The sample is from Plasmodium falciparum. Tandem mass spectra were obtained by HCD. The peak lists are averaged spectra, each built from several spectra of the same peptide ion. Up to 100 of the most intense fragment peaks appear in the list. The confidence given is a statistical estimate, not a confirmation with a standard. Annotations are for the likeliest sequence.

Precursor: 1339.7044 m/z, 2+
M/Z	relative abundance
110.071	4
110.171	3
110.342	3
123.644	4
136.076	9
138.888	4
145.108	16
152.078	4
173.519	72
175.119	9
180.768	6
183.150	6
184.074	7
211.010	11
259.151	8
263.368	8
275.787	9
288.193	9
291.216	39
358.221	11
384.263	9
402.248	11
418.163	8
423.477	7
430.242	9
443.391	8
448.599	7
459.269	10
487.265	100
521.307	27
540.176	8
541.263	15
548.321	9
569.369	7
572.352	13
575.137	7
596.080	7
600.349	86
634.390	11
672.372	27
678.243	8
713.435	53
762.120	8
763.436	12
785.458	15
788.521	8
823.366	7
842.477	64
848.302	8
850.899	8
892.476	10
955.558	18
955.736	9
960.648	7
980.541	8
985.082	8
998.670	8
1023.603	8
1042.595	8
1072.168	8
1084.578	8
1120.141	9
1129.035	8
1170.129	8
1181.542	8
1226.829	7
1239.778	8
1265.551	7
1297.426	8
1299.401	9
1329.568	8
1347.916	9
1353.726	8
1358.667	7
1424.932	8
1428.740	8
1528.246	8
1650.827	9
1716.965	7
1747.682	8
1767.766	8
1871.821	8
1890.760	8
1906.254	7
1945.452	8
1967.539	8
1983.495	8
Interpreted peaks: 291.22: y1 +K[iTRAQ4plex], 521.31: y3 +TE, 634.39: y4 +L, 763.44: y5 +E, 892.48: y6 +E, 358.22: b2 +[iTRAQ4plex]-VN, 487.27: b3 +E, 600.35: b4 +I, 713.44: b5 +L, 842.48: b6 +E, 955.56: b7 +L, 1042.60: b8 +S, 402.25: y2-H2O, 459.27: a3, 572.35: a4, 145.11: cleaved tag
Sequence: [iTRAQ4plex]-VNEILELSTTIENWEELTEK[iTRAQ4plex] 99%
Modifications: an iTRAQ 4-plex tag on the N-terminus and an iTRAQ 4-plex tag on K20 | Theoretical neutral mass: 2677.3942 Da | Explained intensity: 43% | Backbone bonds with an ion: 12 of 19 | Order taken from the database: V1-N2, T9-W14, T18-E19